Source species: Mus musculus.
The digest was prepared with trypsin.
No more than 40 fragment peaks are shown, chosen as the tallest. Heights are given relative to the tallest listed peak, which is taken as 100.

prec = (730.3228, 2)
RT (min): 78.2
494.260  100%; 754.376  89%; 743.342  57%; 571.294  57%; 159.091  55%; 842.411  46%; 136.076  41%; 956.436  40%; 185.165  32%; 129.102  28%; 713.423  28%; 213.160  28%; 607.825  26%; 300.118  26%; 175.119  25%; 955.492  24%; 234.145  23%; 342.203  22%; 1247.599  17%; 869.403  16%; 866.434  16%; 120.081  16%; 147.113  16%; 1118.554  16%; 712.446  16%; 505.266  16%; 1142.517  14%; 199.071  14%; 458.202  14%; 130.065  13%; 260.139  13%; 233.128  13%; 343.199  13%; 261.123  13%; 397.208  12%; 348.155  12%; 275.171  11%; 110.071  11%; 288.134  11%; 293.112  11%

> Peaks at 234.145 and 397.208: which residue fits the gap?
The spacing of 163.063 matches tyrosine (Y), whose residue mass is 163.063.

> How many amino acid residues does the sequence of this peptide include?
12 residues.

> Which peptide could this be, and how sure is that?
#1 ESTWSDPYPYSK	0.99

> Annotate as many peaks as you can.
mz,ion
129.102,y1-H2O
136.076,imm. Y
147.113,y1
159.091,imm. W
199.071,b2-H2O
233.128,internal-PY-CO
234.145,y2
260.139,internal-TW-CO
261.123,internal-PY
288.134,internal-TW
300.118,b3-H2O
348.155,internal-PYS
397.208,y3
494.260,y4
754.376,y6
869.403,y7
956.436,y8
1142.517,y9
Probable second peptide in the scan: IVEYLVGDGPQNR (2+, m/z 730.38): y1 175.119, b2 213.160, b3 342.203, b4 505.266, y5 571.294, y7 743.342, y8 842.411, y9 955.492, y10 1118.554, y11 1247.599